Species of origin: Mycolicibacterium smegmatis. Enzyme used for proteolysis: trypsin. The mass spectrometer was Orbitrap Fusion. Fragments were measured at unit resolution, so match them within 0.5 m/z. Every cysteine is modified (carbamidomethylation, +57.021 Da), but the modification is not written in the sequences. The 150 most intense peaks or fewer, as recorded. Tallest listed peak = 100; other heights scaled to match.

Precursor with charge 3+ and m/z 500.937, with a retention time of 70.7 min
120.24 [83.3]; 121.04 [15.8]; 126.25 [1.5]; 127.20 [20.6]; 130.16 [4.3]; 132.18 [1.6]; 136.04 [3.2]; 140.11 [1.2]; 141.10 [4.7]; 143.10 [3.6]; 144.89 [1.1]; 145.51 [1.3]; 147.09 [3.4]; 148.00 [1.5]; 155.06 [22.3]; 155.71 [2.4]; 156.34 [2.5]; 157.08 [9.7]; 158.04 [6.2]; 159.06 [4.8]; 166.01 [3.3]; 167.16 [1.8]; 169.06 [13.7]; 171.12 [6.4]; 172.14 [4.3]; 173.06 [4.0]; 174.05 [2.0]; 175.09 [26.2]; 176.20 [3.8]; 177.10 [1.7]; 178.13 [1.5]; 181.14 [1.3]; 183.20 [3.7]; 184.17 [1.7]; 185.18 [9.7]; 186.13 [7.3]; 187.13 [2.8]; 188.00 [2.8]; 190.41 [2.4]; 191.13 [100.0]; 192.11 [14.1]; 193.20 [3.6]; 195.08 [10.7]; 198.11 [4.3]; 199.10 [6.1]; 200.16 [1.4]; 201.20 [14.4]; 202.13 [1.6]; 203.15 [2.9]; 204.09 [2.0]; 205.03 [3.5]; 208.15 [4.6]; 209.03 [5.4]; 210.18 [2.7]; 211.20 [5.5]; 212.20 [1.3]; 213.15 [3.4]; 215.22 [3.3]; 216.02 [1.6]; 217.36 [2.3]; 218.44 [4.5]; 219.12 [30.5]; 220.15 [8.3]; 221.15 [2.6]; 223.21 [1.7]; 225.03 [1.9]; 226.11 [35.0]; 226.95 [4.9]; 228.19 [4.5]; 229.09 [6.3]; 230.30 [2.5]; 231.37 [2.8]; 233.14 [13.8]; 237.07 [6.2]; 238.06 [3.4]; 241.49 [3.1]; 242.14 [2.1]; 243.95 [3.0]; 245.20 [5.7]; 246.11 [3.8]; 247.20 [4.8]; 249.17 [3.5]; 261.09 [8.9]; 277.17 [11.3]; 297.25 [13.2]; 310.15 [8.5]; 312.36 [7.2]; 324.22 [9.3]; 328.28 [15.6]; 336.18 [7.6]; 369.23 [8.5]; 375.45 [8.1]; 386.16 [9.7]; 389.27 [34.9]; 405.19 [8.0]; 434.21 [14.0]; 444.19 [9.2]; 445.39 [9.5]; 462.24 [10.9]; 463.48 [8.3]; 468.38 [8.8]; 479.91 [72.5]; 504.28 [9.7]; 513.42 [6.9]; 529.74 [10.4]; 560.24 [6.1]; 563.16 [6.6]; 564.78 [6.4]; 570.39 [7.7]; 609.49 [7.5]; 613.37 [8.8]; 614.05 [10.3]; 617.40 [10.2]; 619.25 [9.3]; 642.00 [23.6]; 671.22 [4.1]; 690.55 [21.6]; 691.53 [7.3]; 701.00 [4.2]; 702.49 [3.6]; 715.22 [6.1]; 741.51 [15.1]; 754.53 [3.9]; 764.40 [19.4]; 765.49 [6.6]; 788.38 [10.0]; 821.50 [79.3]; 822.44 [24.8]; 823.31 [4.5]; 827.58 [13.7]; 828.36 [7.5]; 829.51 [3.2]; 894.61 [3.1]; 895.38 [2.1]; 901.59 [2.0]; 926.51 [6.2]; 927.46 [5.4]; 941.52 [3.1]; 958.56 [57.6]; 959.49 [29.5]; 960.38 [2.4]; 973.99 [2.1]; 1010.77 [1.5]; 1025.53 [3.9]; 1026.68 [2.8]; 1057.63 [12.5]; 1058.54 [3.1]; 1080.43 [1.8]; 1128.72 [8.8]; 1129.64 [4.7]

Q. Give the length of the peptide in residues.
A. The peptide is 14 residues long.

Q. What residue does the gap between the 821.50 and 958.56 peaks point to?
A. The difference is 137.06, which corresponds to histidine (H), residue mass 137.06.

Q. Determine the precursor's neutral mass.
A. 1499.789 Da = 3 × (m/z − 1.00728).

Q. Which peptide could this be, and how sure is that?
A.
#1 AFGPAVHGFLDTIR (secure, 99%)

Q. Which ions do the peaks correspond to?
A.
ion	m/z
immonium F	120.24
y1-H2O	157.08
y1	175.09
a2	191.13
b2-H2O	201.20
b2	219.12
b8^2+	369.23
y3	389.27
b5	444.19
y8^2+	479.91
y4	504.28
y9^2+	529.74
y10^2+	564.78
y11^2+	613.37
y5	617.40
y12^2+	642.00
y6	764.40
y6 iso1	765.49
y7	821.50
y7 iso1	822.44
y8	958.56
y8 iso1	959.49
y9	1057.63
y9 iso1	1058.54
y10	1128.72
y10 iso1	1129.64

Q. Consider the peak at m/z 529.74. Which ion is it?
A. The signal at m/z 529.74 corresponds to y9^2+, namely the last 9 residues (VHGFLDTIR), charge 2+.

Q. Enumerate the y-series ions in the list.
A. y1, y3, y4, y5, y6, y7, y8, y9, y10, y11 and y12.

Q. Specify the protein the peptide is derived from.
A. Uncharacterized protein (MSMEI_2439, I7G066), residues 251 to 264.